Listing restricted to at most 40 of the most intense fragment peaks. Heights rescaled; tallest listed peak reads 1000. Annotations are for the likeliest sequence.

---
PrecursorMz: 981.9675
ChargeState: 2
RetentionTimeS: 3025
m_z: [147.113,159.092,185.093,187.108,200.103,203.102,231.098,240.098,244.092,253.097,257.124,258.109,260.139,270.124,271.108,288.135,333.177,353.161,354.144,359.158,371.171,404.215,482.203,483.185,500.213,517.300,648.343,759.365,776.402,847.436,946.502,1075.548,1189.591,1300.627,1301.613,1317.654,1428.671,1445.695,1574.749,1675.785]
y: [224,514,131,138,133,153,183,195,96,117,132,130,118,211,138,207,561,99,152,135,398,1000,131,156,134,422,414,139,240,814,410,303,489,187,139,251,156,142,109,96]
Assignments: y1 (147.113), imm(W) (159.092), int TT-H2O (185.093), int AQ (200.103), int TT (203.102), int TE (231.098), int EQ-H2O (240.098), int NE (244.092), int QQ (257.124), int EQ (258.109), a2 (260.139), b2-H2O (270.124), b2 (288.135), y3 (333.177), int TEQ (359.158), b3-H2O (371.171), y4 (404.215), b4-H2O (500.213), y5 (517.300), y6 (648.343), y7-NH3 (759.365), y7 (776.402), y8 (847.436), y9 (946.502), y10 (1075.548), y11 (1189.591), y12-NH3 (1300.627), y12 (1317.654), y13-NH3 (1428.671), y13 (1445.695), y14 (1574.749), y15 (1675.785)
Top candidate: WTTEQQNEVAQMIAGEK
Conf.: confident, 99%
Mods: none
Chemical formula: C83H131N23O30S
Error: +2.6 ppm
Bonds covered: 14 of 16
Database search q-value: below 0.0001
Order taken from the database: W1-T2, G15-E16

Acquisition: The sample was taken from Streptomyces peucetius subsp. caesius. enzyme=trypsin. The instrument in this experiment was Q Exactive HF; ions were fragmented by HCD.